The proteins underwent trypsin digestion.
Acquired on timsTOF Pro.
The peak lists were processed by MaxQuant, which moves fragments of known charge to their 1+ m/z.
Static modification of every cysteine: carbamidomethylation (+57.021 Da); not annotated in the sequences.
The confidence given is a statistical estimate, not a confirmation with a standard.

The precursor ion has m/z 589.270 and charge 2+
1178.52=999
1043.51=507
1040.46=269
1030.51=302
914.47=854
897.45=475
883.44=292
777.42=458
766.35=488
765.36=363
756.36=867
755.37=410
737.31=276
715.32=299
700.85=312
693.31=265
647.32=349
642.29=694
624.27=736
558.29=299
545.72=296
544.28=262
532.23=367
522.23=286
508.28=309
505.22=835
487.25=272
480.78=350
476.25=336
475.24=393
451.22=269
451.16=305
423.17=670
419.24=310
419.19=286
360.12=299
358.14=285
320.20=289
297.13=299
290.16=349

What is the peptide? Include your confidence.
M[Oxidation]FQLHNDEK (99%)

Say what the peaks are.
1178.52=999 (none)
1043.51=507 (none)
1040.46=269 (none)
1030.51=302 (y8)
914.47=854 (none)
897.45=475 (none)
883.44=292 (y7)
777.42=458 (none)
766.35=488 (none)
765.36=363 (none)
756.36=867 (none)
755.37=410 (y6)
737.31=276 (none)
715.32=299 (none)
700.85=312 (none)
693.31=265 (none)
647.32=349 (none)
642.29=694 (y5)
624.27=736 (y5-H2O)
558.29=299 (none)
545.72=296 (none)
544.28=262 (none)
532.23=367 (none)
522.23=286 (none)
508.28=309 (none)
505.22=835 (y4)
487.25=272 (none)
480.78=350 (none)
476.25=336 (none)
475.24=393 (none)
451.22=269 (none)
451.16=305 (none)
423.17=670 (b3)
419.24=310 (none)
419.19=286 (none)
360.12=299 (none)
358.14=285 (none)
320.20=289 (none)
297.13=299 (none)
290.16=349 (none)